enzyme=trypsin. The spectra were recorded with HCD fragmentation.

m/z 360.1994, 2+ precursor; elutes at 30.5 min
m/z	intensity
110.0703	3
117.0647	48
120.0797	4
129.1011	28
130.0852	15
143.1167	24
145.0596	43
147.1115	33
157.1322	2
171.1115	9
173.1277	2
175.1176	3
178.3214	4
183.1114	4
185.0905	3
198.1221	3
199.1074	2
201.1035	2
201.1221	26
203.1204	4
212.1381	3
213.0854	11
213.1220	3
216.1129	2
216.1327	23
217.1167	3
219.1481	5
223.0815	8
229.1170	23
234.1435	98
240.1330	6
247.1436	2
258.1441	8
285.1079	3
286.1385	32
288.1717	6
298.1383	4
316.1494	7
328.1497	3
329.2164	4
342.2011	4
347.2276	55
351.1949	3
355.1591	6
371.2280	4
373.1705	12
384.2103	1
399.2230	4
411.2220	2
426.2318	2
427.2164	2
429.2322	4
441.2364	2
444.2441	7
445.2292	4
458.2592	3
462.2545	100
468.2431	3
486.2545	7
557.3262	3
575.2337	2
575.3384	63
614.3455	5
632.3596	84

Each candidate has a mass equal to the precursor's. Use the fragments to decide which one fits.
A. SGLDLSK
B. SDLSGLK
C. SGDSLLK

A, namely SGLDLSK. Matched b and y ions stand at 11 for A, 3 for B and 5 for C.

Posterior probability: 99%
Peaks accounted for:
y1 +K	147.1115
y2 +S	234.1435
y3 +L	347.2276
y4 +D	462.2545
y5 +L	575.3384
y5^2	288.1717
y6 +G	632.3596
b2 +SG	145.0596
b3 +L	258.1441
b4 +D	373.1705
b5 +L	486.2545
y1-18	129.1011
y1-17	130.0852
y2-18	216.1327
y2-17	217.1167
y3-18	329.2164
y4-18	444.2441
y4-17	445.2292
y5-18	557.3262
y6-18	614.3455
b3-18	240.1330
b4-18	355.1591
b5-18	468.2431
a2	117.0647
a5	458.2592
prec-18^2	351.1949
internal GL-28	143.1167
internal GL	171.1115
internal LS-28	173.1277
internal LS-18	183.1114
internal LS	201.1221
internal LD	229.1170
internal GLD	286.1385
internal DLS-18	298.1383
internal DLS	316.1494
internal LDL	342.2011
internal GLDL	399.2230
internal LDLS	429.2322